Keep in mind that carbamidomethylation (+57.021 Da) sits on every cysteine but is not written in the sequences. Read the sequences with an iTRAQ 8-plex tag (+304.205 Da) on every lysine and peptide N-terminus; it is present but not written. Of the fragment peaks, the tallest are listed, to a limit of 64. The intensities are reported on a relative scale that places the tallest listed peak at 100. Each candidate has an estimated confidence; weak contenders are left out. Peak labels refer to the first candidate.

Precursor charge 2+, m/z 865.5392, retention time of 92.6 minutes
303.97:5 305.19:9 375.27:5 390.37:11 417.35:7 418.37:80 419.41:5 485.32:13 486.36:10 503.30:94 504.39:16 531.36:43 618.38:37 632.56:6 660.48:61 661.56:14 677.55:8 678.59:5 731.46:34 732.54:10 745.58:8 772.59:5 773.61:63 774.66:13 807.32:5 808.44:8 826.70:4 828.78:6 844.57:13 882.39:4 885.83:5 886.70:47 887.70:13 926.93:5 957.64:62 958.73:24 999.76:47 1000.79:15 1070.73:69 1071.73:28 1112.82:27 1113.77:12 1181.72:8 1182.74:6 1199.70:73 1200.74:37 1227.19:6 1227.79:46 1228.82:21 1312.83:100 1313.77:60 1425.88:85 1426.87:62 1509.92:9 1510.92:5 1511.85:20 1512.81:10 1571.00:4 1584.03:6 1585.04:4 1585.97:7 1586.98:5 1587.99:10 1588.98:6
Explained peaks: [(375.27, "y3"), (503.30, "y4"), (618.38, "y5"), (731.46, "y6"), (844.57, "y7"), (957.64, "y8"), (1070.73, "y9"), (1199.70, "y10"), (1312.83, "y11"), (418.37, "b1"), (531.36, "b2"), (660.48, "b3"), (773.61, "b4"), (886.70, "b5"), (999.76, "b6"), (1112.82, "b7"), (1227.79, "b8"), (485.32, "y4-18"), (1181.72, "y10-18"), (390.37, "a1"), (632.56, "a3"), (745.58, "a4"), (419.41, "b1 M+1"), (504.39, "y4 M+1"), (661.56, "b3 M+1"), (732.54, "y6 M+1"), (774.66, "b4 M+1"), (887.70, "b5 M+1"), (958.73, "y8 M+1"), (1000.79, "b6 M+1"), (1071.73, "y9 M+1"), (1113.77, "b7 M+1"), (1200.74, "y10 M+1"), (1228.82, "b8 M+1"), (1313.77, "y11 M+1")]
Top candidate: LLELILLDQTVR - very strong, 99%
Modified residues: only the fixed ones
Theoretical neutral mass: 1729.0656 Da
Precursor error: -1.0 ppm
Intensity explained: 79%
Cleavages seen: 9 of 11
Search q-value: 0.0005
Neutral mass: 1729.064 Da
Order taken from the database: T10-R12

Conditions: This one is from Rattus rattus. The sample: material: INS-1E insulinoma cells; strain: INS-1E. The digest was prepared with trypsin. Instrument used: LTQ Orbitrap Velos. Fragmentation used: CID. Expect fragment mass errors of up to 0.5 m/z.